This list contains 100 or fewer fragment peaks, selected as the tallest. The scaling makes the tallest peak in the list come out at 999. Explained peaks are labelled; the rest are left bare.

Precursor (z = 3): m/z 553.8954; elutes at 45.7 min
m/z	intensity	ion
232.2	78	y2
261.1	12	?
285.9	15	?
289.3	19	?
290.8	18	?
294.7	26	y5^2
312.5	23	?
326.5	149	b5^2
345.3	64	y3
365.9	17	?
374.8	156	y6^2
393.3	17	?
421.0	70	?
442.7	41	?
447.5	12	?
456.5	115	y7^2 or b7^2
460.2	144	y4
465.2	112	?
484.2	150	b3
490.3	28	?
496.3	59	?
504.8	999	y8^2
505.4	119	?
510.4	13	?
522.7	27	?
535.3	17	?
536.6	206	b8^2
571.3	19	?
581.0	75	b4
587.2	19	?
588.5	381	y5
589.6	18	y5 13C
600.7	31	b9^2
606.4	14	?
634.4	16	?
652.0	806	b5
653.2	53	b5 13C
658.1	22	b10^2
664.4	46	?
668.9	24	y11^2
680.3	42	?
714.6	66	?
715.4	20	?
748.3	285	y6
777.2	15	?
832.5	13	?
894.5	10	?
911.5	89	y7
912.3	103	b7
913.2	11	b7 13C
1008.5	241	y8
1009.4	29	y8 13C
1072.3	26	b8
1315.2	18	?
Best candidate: C(+57.02)YC(+57.02)PAPYC(+57.02)QDIGR (very high, 99%)
Elemental formula: C69H102N20O22S3; Calculated monoisotopic mass: 1658.6640 Da; Precursor error: +0.2 ppm; Source protein: Spider venom protein (NPIL_327891, A0A8X6UUP1); Location: 48-60; Taxon: Nephila pilipes; Residues the ladder does not order: C1-Y2, G12-R13

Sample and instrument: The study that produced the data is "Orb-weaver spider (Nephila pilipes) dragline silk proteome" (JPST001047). Sampled organism(s): Nephila pilipes. Proteomic characterisation of dragline silk from the orb-weaver spider Nephila pilipes. Three silk samples were each analysed in three repeated injections; there are no experimental groups. Sample details: material: dragline silk. Cleavage enzyme: trypsin. Instrument of acquisition: LTQ Orbitrap. Fragment masses are of low resolution, good to about 0.5 m/z.